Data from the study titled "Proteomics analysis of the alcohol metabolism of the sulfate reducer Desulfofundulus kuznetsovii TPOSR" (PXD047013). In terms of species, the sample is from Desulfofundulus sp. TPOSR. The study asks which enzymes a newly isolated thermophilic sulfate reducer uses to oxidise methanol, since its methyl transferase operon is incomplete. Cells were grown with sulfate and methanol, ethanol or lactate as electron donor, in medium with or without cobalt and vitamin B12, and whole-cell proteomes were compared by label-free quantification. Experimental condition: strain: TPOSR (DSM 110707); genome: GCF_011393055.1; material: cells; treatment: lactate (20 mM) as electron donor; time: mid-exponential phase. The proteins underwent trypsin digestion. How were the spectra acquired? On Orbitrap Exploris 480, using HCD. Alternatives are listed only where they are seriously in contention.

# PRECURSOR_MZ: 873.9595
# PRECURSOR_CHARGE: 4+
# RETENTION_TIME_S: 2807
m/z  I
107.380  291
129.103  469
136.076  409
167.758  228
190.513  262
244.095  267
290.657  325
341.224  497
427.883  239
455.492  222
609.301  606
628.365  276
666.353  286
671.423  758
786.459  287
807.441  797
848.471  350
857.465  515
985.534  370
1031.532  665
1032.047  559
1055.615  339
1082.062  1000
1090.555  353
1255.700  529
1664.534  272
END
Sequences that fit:
- VKALPDGM[+15.9949]GFNALTGEYVNMIEAGIVDPAKVTR (probable)
Monoisotopic mass: 3491.7793 Da | Precursor error: +8.5 ppm | Share of listed intensity explained: 54% | Bonds covered: 8 of 32 | Source protein: Chaperonin GroEL (groEL, A0A1M6E6S5) | Position in protein: 468-500
Peak annotations: 671.423 -> y6; 786.459 -> y7; 1055.615 -> y10; 1255.700 -> y12; 628.365 -> y12++; 807.441 -> y15++; 1031.532 -> y19++; 1082.062 -> y20++; 609.301 -> b12++; 848.471 -> y16-NH3++; 136.076 -> imm Y